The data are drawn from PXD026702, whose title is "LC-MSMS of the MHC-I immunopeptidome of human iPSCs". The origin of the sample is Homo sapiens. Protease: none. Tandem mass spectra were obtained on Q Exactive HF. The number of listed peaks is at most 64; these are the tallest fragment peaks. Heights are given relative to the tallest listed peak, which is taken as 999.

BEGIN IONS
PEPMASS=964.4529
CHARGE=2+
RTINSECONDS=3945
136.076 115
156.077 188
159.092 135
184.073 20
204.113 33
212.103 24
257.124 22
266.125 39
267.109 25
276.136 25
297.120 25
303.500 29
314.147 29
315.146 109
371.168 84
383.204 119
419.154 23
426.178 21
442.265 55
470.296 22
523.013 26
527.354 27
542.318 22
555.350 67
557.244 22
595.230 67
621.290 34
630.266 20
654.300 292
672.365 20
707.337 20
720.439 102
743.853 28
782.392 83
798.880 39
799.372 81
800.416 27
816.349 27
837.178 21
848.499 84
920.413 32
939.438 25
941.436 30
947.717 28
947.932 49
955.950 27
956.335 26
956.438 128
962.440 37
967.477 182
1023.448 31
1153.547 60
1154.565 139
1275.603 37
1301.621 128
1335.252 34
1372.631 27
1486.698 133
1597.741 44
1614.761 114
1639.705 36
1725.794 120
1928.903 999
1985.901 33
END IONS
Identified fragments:
156.077 y1
371.168 y3
557.244 y4
654.300 y5
782.392 y6
967.477 y8
1153.547 y9
315.146 b2
266.125 y2-H2O
267.109 y2-NH3
426.178 b3-NH3
955.950 precursor-NH3++
314.147 int QQG
159.092 immonium W
Potential peptides:
1. WQQGQFWGQKPWSQH, 99%
PTMs: none
Molecular formula: C91H118N26O22
Calculated mass: 1926.8914 Da
Error: -0.1 ppm
Bonds covered: 8 of 14
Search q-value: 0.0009
Protein: Heterogeneous nuclear ribonucleoprotein U (HNRNPU, Q00839)
Taxon: Homo sapiens